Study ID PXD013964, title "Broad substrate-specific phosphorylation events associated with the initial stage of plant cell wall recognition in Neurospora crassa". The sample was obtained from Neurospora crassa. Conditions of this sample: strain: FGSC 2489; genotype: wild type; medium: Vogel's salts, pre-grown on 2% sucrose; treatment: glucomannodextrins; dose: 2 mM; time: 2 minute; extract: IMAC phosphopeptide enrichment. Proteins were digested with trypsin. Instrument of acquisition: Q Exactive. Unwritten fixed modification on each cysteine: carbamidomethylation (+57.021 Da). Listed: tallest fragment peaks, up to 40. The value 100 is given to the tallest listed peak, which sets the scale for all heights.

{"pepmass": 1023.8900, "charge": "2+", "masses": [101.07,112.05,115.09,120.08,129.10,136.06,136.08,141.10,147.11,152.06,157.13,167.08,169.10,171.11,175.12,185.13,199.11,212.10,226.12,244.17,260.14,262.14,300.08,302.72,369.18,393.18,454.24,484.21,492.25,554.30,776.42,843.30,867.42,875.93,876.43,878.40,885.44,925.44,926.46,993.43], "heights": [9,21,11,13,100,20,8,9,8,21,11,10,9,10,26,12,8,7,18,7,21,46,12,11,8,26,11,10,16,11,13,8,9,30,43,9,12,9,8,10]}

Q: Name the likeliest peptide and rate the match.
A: LAS(ph)DDEDDLDGDDVVMKD 0.99

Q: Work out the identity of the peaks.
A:
- 157.13: a2
- 185.13: b2
- 262.14: y2
- 369.18: b4-H3PO4
- 393.18: y3
- 484.21: b5-H3PO4
- 492.25: y4
- 843.30: b8-H3PO4
- 878.40: y8
- 993.43: y9

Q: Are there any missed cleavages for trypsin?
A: The missed-cleavage count is 1, with no cut after K17.

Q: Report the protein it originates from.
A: DNA topoisomerase 2 (NCU06338, V5IMJ3), residues 1917 to 1934.

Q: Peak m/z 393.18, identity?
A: m/z 393.18 is assigned as y3, that is, the last 3 residues (MKD), charge 1+.